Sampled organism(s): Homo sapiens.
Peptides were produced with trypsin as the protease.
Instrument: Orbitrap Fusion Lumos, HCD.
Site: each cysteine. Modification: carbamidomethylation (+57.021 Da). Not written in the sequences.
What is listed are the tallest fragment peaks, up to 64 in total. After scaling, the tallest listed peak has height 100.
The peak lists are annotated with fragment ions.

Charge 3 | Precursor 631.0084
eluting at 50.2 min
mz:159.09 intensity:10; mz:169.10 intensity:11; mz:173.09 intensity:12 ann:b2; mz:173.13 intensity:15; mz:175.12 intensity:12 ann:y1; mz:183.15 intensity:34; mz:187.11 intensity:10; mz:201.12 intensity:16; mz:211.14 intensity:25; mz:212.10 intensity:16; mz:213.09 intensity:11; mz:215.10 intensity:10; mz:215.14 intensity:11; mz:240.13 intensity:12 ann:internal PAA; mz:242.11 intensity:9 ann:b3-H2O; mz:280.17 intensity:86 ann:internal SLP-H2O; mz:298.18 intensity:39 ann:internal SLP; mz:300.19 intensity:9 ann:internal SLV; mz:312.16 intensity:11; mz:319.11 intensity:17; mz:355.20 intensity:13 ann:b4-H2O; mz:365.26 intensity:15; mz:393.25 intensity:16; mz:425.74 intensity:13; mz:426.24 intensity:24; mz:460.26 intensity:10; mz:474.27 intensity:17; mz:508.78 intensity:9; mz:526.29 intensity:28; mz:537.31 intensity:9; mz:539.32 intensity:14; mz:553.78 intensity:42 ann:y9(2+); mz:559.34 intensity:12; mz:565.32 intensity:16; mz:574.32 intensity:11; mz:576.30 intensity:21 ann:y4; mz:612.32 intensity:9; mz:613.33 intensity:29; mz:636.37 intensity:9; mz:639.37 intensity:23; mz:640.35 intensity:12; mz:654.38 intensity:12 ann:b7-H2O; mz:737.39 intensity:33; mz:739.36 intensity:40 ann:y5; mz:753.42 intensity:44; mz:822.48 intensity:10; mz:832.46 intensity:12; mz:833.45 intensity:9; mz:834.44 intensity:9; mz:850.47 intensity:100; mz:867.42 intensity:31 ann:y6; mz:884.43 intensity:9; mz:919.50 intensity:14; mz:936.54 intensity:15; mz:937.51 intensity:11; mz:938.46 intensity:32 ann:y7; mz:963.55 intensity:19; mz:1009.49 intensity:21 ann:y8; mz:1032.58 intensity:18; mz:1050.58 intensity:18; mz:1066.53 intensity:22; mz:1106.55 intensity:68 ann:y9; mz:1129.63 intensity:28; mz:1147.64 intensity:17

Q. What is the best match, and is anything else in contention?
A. TASLVLSLPAAQYCLQR (confidence 99%)